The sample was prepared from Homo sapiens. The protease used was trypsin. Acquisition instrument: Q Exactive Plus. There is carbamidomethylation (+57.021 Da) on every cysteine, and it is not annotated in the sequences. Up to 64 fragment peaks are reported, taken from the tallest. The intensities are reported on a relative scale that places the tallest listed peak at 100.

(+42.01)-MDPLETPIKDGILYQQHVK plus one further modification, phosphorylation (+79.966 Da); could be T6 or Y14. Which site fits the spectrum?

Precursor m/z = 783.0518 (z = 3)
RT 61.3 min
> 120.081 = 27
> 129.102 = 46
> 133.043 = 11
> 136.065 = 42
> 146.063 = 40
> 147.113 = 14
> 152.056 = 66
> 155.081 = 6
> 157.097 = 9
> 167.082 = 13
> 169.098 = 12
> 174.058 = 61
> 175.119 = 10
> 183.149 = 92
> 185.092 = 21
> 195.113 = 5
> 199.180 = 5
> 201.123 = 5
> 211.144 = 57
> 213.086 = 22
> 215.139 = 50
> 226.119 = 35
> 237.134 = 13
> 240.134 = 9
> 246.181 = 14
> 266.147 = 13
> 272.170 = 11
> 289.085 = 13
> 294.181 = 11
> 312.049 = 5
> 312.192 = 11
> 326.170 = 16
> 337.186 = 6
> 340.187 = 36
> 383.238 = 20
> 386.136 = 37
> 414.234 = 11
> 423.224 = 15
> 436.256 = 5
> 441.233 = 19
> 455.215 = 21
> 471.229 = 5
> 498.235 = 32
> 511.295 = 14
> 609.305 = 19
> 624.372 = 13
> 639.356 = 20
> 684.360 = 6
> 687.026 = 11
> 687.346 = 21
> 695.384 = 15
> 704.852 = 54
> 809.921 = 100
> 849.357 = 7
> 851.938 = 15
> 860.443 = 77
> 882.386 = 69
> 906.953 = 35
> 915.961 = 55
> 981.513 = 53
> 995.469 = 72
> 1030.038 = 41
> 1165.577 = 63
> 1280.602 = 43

(+42.01)-MDPLETPIKDGILY(+79.97)QQHVK, modified at Y14. It is Y14, and not T6, that fits y13²⁺ at 809.921, y6 at 882.386 and y7 at 995.469.

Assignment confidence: 99%
Ion assignments:
809.92	y13²⁺
183.15	internal PL-CO
860.44	y14²⁺
995.47	y7
882.39	y6
1165.58	y9
174.06	b1
211.14	internal PL
915.96	y15-H2O²⁺
704.85	y11²⁺
981.51	y16²⁺
129.10	y1-H2O
1280.60	y10
1030.04	y17²⁺
146.06	a1
386.14	b3
340.19	internal PLE
498.24	y7²⁺
213.09	internal DP
185.09	internal DP-CO
455.22	internal DPLE
383.24	y3
639.36	y5
441.23	internal PLET
326.17	internal DPL
851.94	y14-NH3²⁺
147.11	y1
511.30	y4
246.18	y2
289.09	b2
237.13	internal HV
624.37	internal PIKDGI
312.19	internal TPI
294.18	internal TPI-H2O
687.03	y17³⁺
414.23	internal IKDG